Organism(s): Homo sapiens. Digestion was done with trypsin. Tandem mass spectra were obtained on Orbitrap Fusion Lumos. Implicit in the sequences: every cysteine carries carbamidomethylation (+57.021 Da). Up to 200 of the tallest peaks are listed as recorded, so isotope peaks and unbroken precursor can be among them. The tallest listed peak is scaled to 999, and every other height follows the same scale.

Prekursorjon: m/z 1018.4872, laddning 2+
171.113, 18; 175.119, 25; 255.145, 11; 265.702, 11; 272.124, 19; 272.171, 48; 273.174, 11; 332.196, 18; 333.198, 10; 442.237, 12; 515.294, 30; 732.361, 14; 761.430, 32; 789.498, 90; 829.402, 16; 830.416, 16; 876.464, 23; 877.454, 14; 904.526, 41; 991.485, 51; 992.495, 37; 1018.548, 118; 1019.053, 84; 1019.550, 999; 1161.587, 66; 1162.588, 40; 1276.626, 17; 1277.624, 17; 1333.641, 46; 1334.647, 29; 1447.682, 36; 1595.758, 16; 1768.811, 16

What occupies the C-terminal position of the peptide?
Arginine (R).

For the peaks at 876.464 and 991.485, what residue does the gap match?
Delta = 115.021; match: aspartate (D) (residue mass 115.027).

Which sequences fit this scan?
VAVGDFNGDGIDDFVSGVPR
ID confidence: very strong

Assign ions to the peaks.
b2: 171.113
y1: 175.119
y2-17: 255.145
internal VGD: 272.124
y2: 272.171
y2 13C: 273.174
y5: 515.294
y7: 761.430
y8: 876.464
y9: 991.485
y9 13C: 992.495
y11: 1161.587
y11 13C: 1162.588
y12: 1276.626
y12 13C: 1277.624
y13: 1333.641
y13 13C: 1334.647
y14: 1447.682

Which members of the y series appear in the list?
y1, y2, y5, y7, y8, y9, y11, y12, y13 and y14.

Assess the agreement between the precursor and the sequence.
The error is -2.4 ppm, given a calculated m/z of 1018.4896.

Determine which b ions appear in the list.
b2.